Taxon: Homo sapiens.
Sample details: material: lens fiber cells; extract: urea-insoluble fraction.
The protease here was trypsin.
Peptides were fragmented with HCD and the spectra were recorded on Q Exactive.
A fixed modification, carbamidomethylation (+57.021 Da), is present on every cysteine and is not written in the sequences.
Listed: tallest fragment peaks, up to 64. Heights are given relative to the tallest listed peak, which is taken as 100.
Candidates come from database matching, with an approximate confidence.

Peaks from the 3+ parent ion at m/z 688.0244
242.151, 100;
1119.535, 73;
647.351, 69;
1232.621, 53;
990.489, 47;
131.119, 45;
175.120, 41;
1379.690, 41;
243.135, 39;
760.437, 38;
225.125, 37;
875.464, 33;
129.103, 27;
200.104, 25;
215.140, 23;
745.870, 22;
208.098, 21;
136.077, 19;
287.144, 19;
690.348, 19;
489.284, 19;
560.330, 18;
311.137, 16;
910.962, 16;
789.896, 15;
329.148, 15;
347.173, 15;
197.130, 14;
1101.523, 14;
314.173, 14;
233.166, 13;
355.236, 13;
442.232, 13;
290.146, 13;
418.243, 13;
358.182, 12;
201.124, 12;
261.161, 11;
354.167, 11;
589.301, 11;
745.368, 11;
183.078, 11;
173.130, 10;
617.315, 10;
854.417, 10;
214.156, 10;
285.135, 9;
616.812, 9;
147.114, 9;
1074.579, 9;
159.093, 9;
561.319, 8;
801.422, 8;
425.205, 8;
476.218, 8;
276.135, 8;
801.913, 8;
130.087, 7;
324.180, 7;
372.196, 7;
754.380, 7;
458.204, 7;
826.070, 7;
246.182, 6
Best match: LQLEAQFLQ(+0.98)DDISAAKDR (very high)
Mass error: +6.6 ppm; Share of listed intensity explained: 76%; Bonds covered: 15 of 17; From protein: Filensin (BFSP1, Q12934); Measured neutral mass: 2061.051 Da
Identified fragments: internal IS-CO at 173.130, y1 at 175.120, internal AQ at 200.104, internal IS at 201.124, a2 at 214.156, internal LE-CO at 215.140, b2-NH3 at 225.125, internal FL-CO at 233.166, b2 at 242.151, internal LE at 243.135, internal FL at 261.161, internal QF at 276.135, y2 at 290.146, internal EAQ-H2O at 311.137, internal LEA at 314.173, y6++ at 324.180, internal EAQ at 329.148, internal AQF at 347.173, b3 at 355.236, y3 at 418.243, internal QLEA at 442.232, internal EAQF at 476.218, y4 at 489.284, y11++ at 616.812, y11++ iso1 at 617.315, y6 at 647.351, y12++ at 690.348, y13-H2O++ at 745.368, y13-NH3++ at 745.870, y13++ at 754.380, y7 at 760.437, y14++ at 789.896, y15++ at 854.417, y8 at 875.464, y16++ at 910.962, y9 at 990.489, y10-H2O at 1101.523, y10 at 1119.535, y11 at 1232.621, y12 at 1379.690